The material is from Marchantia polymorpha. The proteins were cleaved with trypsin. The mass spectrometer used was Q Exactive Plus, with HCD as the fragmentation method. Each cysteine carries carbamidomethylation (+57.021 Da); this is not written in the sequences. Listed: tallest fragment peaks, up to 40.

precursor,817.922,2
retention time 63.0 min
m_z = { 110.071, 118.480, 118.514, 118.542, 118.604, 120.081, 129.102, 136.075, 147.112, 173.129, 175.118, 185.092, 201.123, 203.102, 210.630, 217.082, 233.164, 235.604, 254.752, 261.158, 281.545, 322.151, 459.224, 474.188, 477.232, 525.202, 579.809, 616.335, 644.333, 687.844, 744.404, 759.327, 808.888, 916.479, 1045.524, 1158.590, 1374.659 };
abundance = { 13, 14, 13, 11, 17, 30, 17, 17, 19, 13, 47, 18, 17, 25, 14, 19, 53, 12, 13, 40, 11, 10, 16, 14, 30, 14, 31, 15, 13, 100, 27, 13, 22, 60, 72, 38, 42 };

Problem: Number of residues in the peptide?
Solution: Length: 14 residues.

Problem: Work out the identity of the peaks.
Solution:
mz,ion
175.118,y1+ +R
616.335,y5+
916.479,y8+ +GDK
1045.524,y9+ +E
1158.590,y10+ +I
579.809,y10++
644.333,y11++ +E
1374.659,y12+ +S
687.844,y12++
261.158,b2+ +FL
477.232,b4+ +SE
459.224,b4-H2O+
233.164,a2+
173.129,internal-LS-CO
201.123,internal-LS
217.082,internal-SE
120.081,F immonium

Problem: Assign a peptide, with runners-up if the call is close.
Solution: FLSEIEGDKAQLER 99%

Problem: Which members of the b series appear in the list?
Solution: b2 and b4.

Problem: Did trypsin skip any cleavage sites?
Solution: 1, namely after K9.